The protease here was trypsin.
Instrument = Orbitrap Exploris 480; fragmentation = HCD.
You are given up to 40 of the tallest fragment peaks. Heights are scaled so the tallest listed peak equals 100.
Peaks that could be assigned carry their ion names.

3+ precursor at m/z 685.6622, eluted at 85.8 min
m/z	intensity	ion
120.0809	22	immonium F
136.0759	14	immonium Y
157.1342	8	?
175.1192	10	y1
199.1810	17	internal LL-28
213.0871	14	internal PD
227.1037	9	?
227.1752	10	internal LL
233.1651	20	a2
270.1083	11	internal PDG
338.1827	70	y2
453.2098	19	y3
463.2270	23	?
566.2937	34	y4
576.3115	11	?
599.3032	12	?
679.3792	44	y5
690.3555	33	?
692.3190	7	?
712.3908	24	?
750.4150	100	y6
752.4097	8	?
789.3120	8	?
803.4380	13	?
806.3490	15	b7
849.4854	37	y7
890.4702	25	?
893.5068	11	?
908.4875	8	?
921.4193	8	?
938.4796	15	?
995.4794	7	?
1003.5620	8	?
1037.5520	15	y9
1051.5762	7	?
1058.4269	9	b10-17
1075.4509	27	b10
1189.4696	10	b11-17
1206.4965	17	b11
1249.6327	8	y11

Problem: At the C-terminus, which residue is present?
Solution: Arginine [R].

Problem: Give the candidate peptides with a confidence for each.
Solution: FIGENMNPDGMVALLDYR 99%